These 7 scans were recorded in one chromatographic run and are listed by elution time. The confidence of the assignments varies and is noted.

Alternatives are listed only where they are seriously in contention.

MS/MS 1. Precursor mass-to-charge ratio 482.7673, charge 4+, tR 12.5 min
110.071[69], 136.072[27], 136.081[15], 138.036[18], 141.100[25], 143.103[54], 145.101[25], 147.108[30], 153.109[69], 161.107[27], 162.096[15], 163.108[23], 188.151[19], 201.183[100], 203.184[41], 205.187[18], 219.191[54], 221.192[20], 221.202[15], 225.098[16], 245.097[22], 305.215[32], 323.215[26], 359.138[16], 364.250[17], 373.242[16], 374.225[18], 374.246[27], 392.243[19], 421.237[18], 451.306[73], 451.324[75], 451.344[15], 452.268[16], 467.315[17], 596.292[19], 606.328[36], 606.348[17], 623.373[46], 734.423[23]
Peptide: not identified

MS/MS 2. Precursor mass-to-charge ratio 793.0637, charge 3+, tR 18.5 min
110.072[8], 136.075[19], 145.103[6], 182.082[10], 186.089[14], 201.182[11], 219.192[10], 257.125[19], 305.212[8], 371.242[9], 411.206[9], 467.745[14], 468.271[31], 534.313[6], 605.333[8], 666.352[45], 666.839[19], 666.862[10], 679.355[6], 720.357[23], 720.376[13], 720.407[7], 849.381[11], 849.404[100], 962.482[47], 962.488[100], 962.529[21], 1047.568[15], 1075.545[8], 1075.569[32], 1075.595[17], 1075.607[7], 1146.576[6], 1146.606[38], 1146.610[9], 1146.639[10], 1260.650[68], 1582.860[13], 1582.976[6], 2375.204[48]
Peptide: unknown

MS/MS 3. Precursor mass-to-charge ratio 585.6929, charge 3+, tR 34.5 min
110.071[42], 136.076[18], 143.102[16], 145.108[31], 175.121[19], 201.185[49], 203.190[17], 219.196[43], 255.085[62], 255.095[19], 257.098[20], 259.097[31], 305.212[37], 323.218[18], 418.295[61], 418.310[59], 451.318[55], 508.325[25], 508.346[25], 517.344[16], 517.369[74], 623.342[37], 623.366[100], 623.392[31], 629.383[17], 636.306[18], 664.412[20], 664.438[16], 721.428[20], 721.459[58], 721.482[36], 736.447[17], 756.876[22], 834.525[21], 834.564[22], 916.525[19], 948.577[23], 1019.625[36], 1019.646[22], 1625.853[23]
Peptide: [+304.2054]-IVFGLNALN[+0.9840]GK[+304.2054]
Chance of being right: 99%
Lower-ranked matches: none
Molecular formula: C67[13C]14H135N19[15N]2O21 | Monoisotopic mass: 1754.0552 Da | Error: +1.0 ppm
Assigned peaks: 305.21 -> intact tag; 418.30 -> b1; 451.32 -> y1; 508.35 -> y2; 517.37 -> b2; 623.37 -> y3; 664.44 -> b3; 721.46 -> b4; 736.45 -> y4; 834.53 -> b5; 948.58 -> b6; 1019.63 -> b7

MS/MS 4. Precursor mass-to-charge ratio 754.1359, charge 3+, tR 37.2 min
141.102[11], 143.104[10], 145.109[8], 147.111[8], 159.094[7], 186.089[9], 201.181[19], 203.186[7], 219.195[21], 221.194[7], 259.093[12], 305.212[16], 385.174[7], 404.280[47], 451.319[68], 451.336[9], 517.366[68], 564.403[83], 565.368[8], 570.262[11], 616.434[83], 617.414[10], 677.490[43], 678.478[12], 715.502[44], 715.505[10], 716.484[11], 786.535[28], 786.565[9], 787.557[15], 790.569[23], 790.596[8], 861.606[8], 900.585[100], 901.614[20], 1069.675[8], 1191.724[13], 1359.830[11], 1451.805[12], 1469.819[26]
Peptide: [+304.2054]-VLVVANPANTN[+0.9840]ALILK[+304.2054] as its M+1 isotope
Chance of being right: 90%
Lower-ranked matches: none
Molecular formula: C89[13C]14H179N25[15N]2O28 | Monoisotopic mass: 2258.3823 Da
Assigned peaks: 186.09 -> int(AN); 305.21 -> intact tag; 404.28 -> b1; 451.32 -> y1; 517.37 -> b2; 564.40 -> y2; 616.43 -> b3; 677.49 -> y3; 715.50 -> b4; 786.54 -> b5; 790.57 -> y4; 861.61 -> y5; 900.59 -> b6; 1191.72 -> y8; 1359.83 -> y10; 1451.81 -> b12-H2O; 1469.82 -> b12

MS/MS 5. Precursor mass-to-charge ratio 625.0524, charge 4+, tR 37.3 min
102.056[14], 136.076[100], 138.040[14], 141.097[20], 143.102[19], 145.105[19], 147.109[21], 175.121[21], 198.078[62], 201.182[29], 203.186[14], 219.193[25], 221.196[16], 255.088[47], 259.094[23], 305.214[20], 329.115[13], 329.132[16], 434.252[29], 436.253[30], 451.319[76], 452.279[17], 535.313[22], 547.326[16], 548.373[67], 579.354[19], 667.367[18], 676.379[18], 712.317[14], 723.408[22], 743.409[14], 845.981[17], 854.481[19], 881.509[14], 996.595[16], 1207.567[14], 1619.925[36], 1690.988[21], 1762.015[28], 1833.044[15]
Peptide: no peptide assigned

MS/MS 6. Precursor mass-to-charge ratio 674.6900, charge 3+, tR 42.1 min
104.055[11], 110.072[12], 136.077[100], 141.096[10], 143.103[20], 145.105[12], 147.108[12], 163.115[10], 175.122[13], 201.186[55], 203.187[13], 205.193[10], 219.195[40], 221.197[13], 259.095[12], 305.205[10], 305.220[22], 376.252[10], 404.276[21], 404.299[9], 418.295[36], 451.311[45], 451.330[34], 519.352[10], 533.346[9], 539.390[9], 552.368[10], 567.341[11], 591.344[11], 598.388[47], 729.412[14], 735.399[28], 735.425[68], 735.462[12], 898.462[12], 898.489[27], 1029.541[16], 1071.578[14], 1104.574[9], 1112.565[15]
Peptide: [+304.2054]-ITTDYMTYMFK[+304.2054]
Chance of being right: 99%
Lower-ranked matches: none
Molecular formula: C79[13C]14H144N18[15N]2O25S2 | Monoisotopic mass: 2021.0463 Da | Error: +0.9 ppm
Assigned peaks: 104.06 -> imm(M); 136.08 -> imm(Y); 418.30 -> b1; 451.31 -> y1; 519.35 -> b2; 598.39 -> y2; 735.43 -> b4; 898.49 -> b5; 1029.54 -> b6; 1112.57 -> b7-H2O

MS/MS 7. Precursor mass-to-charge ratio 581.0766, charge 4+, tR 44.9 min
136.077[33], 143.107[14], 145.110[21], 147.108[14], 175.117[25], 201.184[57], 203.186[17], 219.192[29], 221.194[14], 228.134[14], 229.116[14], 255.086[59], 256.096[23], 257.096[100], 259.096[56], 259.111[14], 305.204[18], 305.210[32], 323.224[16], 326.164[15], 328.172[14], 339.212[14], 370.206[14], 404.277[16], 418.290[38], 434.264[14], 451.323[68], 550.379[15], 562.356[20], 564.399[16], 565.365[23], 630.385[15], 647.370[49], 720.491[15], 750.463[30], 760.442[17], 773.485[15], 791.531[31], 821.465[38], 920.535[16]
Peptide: [+304.2054]-LNDIVGSAYYVAPEVLHR as its M+1 isotope
Chance of being right: 50%
Lower-ranked matches: other (50%)
Assigned peaks: 136.08 -> imm(Y); 175.12 -> y1; 305.21 -> intact tag; 418.29 -> b1; 647.37 -> b3; 760.44 -> b4; 821.47 -> y7; 920.54 -> y8

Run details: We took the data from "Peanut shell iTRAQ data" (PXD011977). The biological source of the sample is Arachis hypogaea. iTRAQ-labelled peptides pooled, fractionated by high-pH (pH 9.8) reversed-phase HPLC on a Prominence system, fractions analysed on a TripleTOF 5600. Experimental condition: run type: fraction series; material: shell; extract: high-pH reversed-phase peptide fraction; itraq channels: mixed treatment conditions. Protease: trypsin. Which instrument? TripleTOF 5600.